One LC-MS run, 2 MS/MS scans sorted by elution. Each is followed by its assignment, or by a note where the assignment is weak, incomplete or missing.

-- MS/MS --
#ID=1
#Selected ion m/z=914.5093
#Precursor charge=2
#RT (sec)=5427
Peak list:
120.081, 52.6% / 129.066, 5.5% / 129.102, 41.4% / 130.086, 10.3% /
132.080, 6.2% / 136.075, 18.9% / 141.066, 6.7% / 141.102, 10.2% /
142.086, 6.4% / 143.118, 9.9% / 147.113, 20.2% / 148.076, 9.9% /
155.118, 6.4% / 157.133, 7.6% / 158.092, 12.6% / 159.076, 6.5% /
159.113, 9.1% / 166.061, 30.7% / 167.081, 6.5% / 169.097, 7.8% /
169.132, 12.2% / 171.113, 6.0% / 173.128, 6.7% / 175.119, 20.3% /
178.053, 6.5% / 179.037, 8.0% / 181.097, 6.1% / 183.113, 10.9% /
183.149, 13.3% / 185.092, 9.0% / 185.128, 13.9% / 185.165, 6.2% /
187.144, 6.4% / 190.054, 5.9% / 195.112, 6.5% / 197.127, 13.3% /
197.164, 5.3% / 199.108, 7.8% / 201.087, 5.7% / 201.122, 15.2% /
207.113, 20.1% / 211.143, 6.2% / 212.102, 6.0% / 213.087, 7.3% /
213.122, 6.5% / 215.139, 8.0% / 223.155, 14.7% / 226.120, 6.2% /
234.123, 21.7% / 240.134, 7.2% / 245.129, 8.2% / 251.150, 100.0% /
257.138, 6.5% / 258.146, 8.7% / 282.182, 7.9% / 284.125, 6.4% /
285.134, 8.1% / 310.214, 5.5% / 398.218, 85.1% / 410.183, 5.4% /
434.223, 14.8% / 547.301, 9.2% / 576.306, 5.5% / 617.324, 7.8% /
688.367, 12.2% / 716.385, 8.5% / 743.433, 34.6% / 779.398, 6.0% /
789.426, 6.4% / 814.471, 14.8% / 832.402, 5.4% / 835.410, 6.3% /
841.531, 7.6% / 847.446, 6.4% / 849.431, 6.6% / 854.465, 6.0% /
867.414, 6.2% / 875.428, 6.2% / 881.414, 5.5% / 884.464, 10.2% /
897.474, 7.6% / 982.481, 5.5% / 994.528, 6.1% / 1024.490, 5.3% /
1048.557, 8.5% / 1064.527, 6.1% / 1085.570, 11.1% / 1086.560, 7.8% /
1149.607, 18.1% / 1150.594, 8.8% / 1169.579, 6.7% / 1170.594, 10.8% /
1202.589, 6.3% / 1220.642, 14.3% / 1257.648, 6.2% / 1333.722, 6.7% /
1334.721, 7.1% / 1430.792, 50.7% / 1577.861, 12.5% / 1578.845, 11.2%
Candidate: IHFPLATYAPVISAEKA [0.85]
Modified residues: none | Share of listed intensity explained: 37% | Backbone bonds with an ion: 7 of 16 | Order not fixed by the main ion series: I1-H2, Y8-A9, P10-A17
Matched peaks:
mz,ion
251.150,b2+
398.218,b3+
120.081,immonium F
1430.792,y14+
136.075,immonium Y
1149.607,y11+
201.122,y2-NH3+
814.471,y8+
223.155,a2+
1220.642,y12+
1577.861,y15+
547.301,b10-H2O++
1048.557,y10+
282.182,int. PLA
617.324,int. PLATYA
1334.721,y13+ isotope
1333.722,y13+
789.426,y15++
310.214,int. PVI

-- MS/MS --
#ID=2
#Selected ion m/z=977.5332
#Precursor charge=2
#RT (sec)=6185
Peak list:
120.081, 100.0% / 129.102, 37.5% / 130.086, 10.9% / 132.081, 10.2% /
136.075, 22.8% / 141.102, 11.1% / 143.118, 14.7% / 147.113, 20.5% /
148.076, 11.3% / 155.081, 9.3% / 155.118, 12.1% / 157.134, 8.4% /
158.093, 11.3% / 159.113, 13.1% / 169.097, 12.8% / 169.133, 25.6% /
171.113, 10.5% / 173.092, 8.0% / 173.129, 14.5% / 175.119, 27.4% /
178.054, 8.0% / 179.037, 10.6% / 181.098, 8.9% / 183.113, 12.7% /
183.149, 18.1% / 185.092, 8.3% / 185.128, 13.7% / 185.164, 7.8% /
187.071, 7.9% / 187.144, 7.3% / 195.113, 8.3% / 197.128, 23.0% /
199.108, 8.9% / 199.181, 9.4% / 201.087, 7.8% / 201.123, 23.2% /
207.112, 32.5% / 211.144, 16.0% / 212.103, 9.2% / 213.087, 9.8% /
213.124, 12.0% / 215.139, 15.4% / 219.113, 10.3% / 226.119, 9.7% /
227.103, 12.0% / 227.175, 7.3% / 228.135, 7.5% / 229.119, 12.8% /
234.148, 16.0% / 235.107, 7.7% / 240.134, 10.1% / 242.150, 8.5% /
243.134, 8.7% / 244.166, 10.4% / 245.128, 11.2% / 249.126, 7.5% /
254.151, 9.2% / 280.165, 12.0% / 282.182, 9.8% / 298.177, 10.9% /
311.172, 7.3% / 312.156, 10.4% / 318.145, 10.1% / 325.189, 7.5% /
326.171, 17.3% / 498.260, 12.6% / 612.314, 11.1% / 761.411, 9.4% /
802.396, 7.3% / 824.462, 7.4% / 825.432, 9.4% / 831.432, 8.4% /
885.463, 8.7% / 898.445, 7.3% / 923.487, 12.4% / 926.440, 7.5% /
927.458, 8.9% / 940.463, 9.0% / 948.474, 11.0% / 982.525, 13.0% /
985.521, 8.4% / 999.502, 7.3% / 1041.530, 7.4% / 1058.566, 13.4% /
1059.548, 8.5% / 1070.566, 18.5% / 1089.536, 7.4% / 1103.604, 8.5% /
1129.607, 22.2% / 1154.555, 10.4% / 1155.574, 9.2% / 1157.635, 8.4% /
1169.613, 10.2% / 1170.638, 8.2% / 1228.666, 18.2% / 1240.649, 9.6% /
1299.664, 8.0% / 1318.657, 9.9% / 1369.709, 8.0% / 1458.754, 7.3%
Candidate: DLPVTEAVFSALVTGHARA [0.80]
Matched peaks:
mz,ion
120.081,immonium F
201.123,a2+
1129.607,y11+
1228.666,y12+
326.171,b3+
982.525,y10+
229.119,b2+
612.314,y6+
298.177,a3+
825.432,b8+
1059.548,b10+
824.462,y8+
1041.530,b10-H2O+

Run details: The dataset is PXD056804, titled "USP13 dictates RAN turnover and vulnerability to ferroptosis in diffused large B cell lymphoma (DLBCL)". The sample is from Homo sapiens. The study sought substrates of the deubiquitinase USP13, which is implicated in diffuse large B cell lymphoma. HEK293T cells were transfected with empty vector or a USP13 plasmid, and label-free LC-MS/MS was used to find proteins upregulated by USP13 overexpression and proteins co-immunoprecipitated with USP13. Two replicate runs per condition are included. Sample details: strain: HEK293T; material: cells; genotype: USP13 overexpression; medium: DMEM with 10% fetal bovine serum; time: 48 h after transfection. The sample was digested using trypsin. Instrument = Q Exactive; fragmentation = HCD.